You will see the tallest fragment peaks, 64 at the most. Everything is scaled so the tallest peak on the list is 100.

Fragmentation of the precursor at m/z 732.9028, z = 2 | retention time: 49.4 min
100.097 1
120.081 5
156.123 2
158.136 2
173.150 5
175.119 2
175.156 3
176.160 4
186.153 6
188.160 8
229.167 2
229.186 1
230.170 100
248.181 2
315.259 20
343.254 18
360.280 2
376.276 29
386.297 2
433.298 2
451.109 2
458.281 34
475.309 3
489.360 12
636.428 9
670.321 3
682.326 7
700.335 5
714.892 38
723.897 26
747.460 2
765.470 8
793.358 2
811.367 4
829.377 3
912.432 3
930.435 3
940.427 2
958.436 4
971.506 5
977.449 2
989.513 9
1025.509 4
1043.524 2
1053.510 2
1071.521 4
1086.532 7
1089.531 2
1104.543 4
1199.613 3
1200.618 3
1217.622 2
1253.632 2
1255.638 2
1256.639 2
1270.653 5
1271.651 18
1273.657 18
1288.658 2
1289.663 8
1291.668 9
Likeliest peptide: [TMT6plex]-ERFEFLK[TMT6plex] with a calcium ion in place of two protons (+37.947 Da); the site is not settled (probable, 90%)
Organism: Mus musculus; Measured neutral mass: 1463.791 Da
What each peak is:
y1 376.276
y2 489.360
y3 636.428
y4 765.470
b3 700.335
b4 829.377
b6 1089.531
y4-H2O 747.460
b4-H2O 811.367
b5-H2O 958.436
b6-H2O 1071.521
prec-H2O^2+ 723.897
Imm-F 120.081
intact tag 230.170

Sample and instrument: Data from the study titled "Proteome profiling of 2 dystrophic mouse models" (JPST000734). Organism(s): Mus musculus. Experimental condition: strain: C57BL/6 background; material: tibialis anterior muscle; health: mixed: healthy and Duchenne muscular dystrophy models; multiplexed genotypes: wild type, mdx, mdx52 (3 mice each); fraction: IEF fraction 08. Digest: trypsin. Instrument: Q Exactive, HCD.